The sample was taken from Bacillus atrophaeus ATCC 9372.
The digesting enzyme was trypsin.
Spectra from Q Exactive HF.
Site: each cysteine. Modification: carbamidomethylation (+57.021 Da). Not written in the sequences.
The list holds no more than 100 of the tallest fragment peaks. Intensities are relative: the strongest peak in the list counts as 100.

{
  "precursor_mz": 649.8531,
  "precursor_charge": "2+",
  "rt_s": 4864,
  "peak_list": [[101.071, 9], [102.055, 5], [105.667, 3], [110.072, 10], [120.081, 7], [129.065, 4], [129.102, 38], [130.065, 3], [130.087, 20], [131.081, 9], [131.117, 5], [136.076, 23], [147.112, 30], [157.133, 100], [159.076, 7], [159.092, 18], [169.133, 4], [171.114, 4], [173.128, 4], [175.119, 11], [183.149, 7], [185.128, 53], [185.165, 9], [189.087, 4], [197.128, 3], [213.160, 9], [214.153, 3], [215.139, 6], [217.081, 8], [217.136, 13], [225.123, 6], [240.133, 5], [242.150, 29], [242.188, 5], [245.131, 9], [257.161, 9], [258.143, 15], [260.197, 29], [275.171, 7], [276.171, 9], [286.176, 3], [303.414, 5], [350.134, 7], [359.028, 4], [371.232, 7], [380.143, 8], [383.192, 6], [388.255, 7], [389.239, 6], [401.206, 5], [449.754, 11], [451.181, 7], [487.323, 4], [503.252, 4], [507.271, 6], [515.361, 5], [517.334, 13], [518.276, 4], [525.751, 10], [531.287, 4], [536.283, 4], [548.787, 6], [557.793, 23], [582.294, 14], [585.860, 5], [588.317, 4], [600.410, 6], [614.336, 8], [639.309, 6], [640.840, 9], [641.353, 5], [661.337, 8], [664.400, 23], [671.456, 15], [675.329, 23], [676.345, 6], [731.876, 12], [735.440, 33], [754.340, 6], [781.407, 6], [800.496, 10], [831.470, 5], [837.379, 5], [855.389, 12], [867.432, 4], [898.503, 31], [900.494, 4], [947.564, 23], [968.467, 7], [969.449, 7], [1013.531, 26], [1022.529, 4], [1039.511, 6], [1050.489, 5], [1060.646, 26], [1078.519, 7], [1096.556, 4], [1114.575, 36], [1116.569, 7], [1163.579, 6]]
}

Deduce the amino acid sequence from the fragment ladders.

The neutral mass of the precursor (m/z 649.8531, 2+) is 1297.692 Da.

Starting from water plus a proton (19.018), the y series reads from the C-terminus:
y1 147.112: +128.094 = K
y2 260.197: +113.085 = L/I
y3 389.239: +129.042 = E
y4 517.334: +128.095 = K
y5 664.400: +147.066 = F
y6 735.440: +71.040 = A
y7 898.503: +163.063 = Y
y8 1013.531: +115.028 = D
y9 1114.575: +101.044 = T
Gap from the last y ion to MH+: 184.12 = a gap, perhaps A + L/I

We read the b series from the N-terminus, starting from a proton (1.007):
b2 185.128: +184.121 = a gap, perhaps A + L/I
b3 286.176: +101.048 = T
b4 401.206: +115.030 = D
b(n) 1039.511: +638.305 = residues left unassigned
Last b ion to MH+ minus water: 241.18 = a gap, perhaps K + L/I

Putting the steps together: [184.121 Da]TDYAFKELK. This is not a full sequence. L is written for L/I.

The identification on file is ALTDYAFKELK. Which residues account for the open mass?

184.121 Da is AL, whose residues add up to 184.121.
Whole peptide: calculated 1297.692 Da, measured 1297.692.

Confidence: 99%
Ion assignments: 157.133 (a2), 185.128 (b2), 129.102 (y1-H2O), 1114.575 (y9), 735.440 (y6), 898.503 (y7), 147.112 (y1), 260.197 (y2), 1013.531 (y8), 136.076 (imm Y), 557.793 (y9²⁺), 664.400 (y5), 130.087 (y1-NH3), 258.143 (int. KE), 517.334 (y4), 449.754 (y7²⁺), 276.171 (int. FK), 614.336 (y10²⁺), 380.143 (int. TDY), 217.081 (int. TD), 451.181 (int. TDYA), 120.081 (imm F), 350.134 (int. DYA), 371.232 (y3-H2O), 383.192 (b4-H2O), 548.787 (y9-H2O²⁺), 389.239 (y3), 215.139 (int. LT), 507.271 (y8²⁺), 1039.511 (b9), 240.133 (int. KE-H2O), 102.055 (imm E), 401.206 (b4), 242.188 (y2-H2O), 189.087 (int. TD-CO), 197.128 (int. LT-H2O), 286.176 (b3)